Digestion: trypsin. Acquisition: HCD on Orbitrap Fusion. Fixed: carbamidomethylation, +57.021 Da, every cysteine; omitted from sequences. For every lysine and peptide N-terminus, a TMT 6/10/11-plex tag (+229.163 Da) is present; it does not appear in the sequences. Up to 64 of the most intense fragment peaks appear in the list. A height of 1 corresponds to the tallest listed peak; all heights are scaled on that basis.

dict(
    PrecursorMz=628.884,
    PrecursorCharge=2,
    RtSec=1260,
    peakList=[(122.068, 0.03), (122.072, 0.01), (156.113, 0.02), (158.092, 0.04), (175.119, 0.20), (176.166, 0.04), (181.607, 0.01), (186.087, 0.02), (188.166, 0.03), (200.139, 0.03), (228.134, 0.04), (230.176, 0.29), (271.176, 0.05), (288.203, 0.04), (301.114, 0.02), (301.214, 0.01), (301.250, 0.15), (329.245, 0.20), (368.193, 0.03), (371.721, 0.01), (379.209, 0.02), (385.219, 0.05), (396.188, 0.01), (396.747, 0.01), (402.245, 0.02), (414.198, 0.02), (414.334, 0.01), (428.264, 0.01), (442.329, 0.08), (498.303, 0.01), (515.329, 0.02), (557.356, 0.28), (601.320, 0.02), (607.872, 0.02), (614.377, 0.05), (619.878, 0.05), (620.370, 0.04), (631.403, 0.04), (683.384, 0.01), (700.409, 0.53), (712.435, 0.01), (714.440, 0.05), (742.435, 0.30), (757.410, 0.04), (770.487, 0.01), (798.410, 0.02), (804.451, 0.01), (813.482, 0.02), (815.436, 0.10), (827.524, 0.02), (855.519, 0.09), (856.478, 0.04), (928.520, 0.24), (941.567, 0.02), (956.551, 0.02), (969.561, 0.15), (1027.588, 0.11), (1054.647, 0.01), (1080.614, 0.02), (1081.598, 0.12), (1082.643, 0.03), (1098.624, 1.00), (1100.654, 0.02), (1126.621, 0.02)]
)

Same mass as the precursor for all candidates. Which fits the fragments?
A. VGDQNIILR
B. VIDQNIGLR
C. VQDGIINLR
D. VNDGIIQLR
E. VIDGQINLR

Option E.

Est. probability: 99%
Marked peaks: y1 +R at 175.12, y2 +L at 288.20, y3 +N at 402.25, y4 +I at 515.33, y6 +GQ at 700.41, y7 +D at 815.44, y8 +I at 928.52, b1 +V at 329.25, b2 +I at 442.33, b3 +D at 557.36, b4 +G at 614.38, b5 +Q at 742.44, b6 +I at 855.52, b7 +N at 969.56, b8 +L at 1082.64, y1-NH3 at 158.09, y2-NH3 at 271.18, y3-NH3 at 385.22, y4-NH3 at 498.30, y6-NH3 at 683.38, y7-NH3 at 798.41, a2 at 414.33, a5 at 714.44, a6 at 827.52, a7 at 941.57, a8 at 1054.65, prec-H2O(2+) at 619.88, prec-NH3(2+) at 620.37, int(GQ) at 186.09, int(IN-CO) at 200.14, int(IN) at 228.13, int(DGQ) at 301.11, int(IDGQ) at 414.20